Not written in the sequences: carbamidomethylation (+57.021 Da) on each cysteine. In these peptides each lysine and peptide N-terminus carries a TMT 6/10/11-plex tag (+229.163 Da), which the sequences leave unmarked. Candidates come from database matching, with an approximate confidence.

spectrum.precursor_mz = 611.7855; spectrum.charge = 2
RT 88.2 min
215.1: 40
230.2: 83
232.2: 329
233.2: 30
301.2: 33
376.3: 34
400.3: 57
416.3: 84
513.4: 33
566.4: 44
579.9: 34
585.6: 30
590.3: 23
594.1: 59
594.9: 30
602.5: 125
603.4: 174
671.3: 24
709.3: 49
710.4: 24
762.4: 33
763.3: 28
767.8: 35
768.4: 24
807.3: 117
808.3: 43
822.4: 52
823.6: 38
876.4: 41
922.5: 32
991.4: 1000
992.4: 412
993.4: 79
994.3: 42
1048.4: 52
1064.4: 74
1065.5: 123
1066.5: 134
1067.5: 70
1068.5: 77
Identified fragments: 232.2 (y2+ +GR); 807.3 (y6+); 416.3 (b1+ +W); 762.4 (b3+ +WC); 876.4 (b4+ +N); 991.4 (b5+ +D); 1048.4 (b6+ +G); 215.1 (y2-NH3+); 808.3 (y6+ 13C); 992.4 (b5+ 13C)
Putative IDs:
  WWCNDGR (confidence 99%)
Elemental formula: C51[13C]4H76N15[15N]O14S; Calculated monoisotopic mass: 1221.5552 Da; Precursor mass error: +1.0 ppm; Explained intensity: 56%; Bonds covered: 5 of 6; Protein's organism: Gallus gallus; Neutral mass: 1221.556 Da; Stretches of unproven order: W2-C3

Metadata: organism=Homo sapiens. Sample details: strain: OCI-AML3; material: cells. The proteins had been digested by trypsin. How were the ions fragmented? By CID. Fragment masses are of low resolution, good to about 0.5 m/z.